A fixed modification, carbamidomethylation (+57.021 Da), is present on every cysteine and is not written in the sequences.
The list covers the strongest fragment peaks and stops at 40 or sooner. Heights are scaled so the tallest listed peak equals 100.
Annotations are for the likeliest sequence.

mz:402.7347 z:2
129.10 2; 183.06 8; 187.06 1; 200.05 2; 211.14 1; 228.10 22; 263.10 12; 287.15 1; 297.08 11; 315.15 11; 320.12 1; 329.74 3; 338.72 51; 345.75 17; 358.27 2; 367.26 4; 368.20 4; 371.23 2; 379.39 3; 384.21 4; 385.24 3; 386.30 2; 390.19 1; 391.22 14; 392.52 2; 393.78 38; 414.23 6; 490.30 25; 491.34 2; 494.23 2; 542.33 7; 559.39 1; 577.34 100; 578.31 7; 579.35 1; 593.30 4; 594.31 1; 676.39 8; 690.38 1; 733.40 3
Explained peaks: 577.34 [y5], 338.72 [y6^2], 393.78 [precursor-18^2], 490.30 [y4], 228.10 [b3], 391.22 [y3], 263.10 [y2], 297.08 [b4-18], 315.15 [b4], 676.39 [y6], 542.33 [b6], 578.31 [y5 M+1], 414.23 [b5], 367.26 [y7^2], 733.40 [y7], 129.10 [b2], 200.05 [a3], 491.34 [y4 M+1]
Putative peptide: AGVSVKPF (secure)
Modifications: none
Calculated monoisotopic mass: 803.4541 Da
Backbone bonds with an ion: 6 of 7
Species: Homo sapiens
Observed mass: 803.455 Da
Residues the ladder does not order: P7-F8

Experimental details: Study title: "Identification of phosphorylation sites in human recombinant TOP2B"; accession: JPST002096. Species: Homo sapiens. Experimental condition: strain: HEK293 (protein source); material: recombinant deubiquitinated TOP2B protein, gel band; method: nano C18 LC-MS/MS, LTQ-Orbitrap Velos Pro, CID top-10. For digestion, trypsin was used. The method of fragmentation was CID. Fragments were measured at unit resolution, so match them within 0.5 m/z.